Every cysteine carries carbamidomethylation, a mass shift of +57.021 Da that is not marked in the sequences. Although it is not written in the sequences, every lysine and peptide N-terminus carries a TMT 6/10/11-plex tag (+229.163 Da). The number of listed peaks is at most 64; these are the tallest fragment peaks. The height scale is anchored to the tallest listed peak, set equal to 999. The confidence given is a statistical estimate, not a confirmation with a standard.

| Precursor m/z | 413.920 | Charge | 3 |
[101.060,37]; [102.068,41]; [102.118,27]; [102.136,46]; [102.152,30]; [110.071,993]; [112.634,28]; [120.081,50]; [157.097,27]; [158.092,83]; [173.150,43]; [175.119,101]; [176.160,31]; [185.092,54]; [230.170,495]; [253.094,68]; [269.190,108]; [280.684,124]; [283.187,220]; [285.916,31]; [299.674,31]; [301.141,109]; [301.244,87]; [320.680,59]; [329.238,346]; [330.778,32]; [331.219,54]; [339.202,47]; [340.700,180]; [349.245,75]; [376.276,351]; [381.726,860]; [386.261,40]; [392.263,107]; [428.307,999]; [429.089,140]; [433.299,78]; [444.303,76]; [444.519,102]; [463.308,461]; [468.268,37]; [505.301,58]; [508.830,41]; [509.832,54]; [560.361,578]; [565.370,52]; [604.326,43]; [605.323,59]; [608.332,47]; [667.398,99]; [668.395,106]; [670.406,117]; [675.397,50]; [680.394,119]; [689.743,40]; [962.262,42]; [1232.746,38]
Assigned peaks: 376.276: y1 +K, 463.308: y2 +S, 560.361: y3 +P, 280.684: y3++, 329.238: b1 +V, 428.307: b2 +V, 565.370: b3 +H, 283.187: b3++, 680.394: b4 +D, 340.700: b4++, 301.244: a1, 157.097: internal-PS-CO, 185.092: internal-PS, 253.094: internal-HD, 110.071: imm H, 230.170: cleaved tag
Likeliest peptide: VVHDPSK
Confidence in the match: 99%
Next best: n/a
Modified residues: only the fixed ones | Backbone bonds with an ion: 6 of 6 | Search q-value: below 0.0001 | Order not shown by the fragments: none

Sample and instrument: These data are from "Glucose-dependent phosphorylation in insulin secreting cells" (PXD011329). Taxon: Rattus norvegicus. Sample conditions: strain: INS-1E; material: cell lysate; medium: Krebs-Ringer bicarbonate HEPES buffer; multiplexed conditions: high glucose 16.7 mM and low glucose 2.5 mM at 5, 30 and 60 min. Protein cleavage by trypsin. MS used: LTQ Orbitrap Elite.